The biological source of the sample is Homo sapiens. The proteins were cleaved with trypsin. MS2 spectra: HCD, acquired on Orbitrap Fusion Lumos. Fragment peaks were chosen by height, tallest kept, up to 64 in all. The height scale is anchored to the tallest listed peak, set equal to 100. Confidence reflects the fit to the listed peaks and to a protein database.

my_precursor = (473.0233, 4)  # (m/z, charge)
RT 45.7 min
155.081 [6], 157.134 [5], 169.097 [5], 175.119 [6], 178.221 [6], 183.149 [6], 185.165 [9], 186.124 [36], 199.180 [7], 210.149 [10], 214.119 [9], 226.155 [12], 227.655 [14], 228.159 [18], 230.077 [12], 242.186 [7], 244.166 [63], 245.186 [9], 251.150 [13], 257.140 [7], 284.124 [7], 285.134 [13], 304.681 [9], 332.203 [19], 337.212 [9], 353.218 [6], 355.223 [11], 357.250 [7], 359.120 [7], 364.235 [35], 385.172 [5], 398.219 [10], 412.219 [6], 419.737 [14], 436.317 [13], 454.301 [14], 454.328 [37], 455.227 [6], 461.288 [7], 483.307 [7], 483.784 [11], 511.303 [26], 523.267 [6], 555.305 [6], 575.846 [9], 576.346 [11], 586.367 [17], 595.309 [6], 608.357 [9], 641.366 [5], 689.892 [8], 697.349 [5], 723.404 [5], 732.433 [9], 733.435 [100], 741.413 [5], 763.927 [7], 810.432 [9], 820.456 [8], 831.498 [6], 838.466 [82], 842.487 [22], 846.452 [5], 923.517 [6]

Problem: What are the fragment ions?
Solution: 838.466 is y8; 244.166 is y2; 364.235 is b3; 511.303 is b4; 419.737 is y8^2+; 454.301 is y4; 227.655 is y4^2+; 226.155 is y2-H2O; 576.346 is y11^2+ isotope; 483.784 is y9^2+; 398.219 is int. LHF; 575.846 is y11^2+; 304.681 is b5^2+; 810.432 is b7; 608.357 is b5; 689.892 is y13^2+; 820.456 is y8-H2O; 483.307 is a4; 357.250 is y3; 199.180 is a2; 284.124 is int. PGE; 412.219 is int. KPGE; 595.309 is int. PGETPL; 923.517 is b8; 723.404 is y7-H2O; 385.172 is int. PGET; 741.413 is y7; 641.366 is y12^2+

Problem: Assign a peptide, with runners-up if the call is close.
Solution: LLHFPMALKPGETPLPK
Assignment confidence: 99%
Also possible: none

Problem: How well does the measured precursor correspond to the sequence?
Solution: -0.2 ppm, based on a calculated m/z of 473.0234.

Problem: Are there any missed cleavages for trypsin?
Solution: The peptide contains none.

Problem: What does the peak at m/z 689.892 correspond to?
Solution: The m/z 689.892 peak is y13^2+, meaning the last 13 residues (PMALKPGETPLPK), charge 2+.